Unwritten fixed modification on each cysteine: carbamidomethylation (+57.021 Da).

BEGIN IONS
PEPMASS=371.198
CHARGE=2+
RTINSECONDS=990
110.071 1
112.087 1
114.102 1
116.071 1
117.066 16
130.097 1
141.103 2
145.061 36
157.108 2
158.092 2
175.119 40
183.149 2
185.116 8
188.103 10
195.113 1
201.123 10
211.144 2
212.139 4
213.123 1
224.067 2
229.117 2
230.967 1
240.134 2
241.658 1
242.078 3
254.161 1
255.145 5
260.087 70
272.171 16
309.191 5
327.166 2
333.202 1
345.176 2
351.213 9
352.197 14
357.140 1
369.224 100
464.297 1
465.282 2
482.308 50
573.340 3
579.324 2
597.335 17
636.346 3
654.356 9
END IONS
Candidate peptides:
1. SGDLPPR: 0.99
Calculated mass: 740.3817 Da | Share of listed intensity explained: 90% | Measured neutral mass: 740.381 Da | Residues whose order the peaks leave open: none
Explained peaks: 112.087 imm(R-NH3), 117.066 a2+, 145.061 b2+, 157.108 y1-H2O+, 158.092 y1-NH3+, 175.119 y1+, 183.149 LP-CO internal, 195.113 PP internal, 201.123 DL-CO internal, 211.144 LP internal, 229.117 DL internal, 241.658 y4++, 242.078 b3-H2O+, 254.161 y2-H2O+, 255.145 y2-NH3+, 260.087 b3+, 272.171 y2+, 351.213 y3-H2O+, 352.197 y3-NH3+, 369.224 y3+, 464.297 y4-H2O+, 465.282 y4-NH3+, 482.308 y4+, 579.324 y5-H2O+, 597.335 y5+, 636.346 y6-H2O+, 654.356 y6+

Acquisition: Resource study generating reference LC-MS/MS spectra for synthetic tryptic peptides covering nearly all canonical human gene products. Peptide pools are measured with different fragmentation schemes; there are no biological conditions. Experimental condition: run type: standard. The spectra were recorded with HCD fragmentation. Origin: chemical peptide synthesis.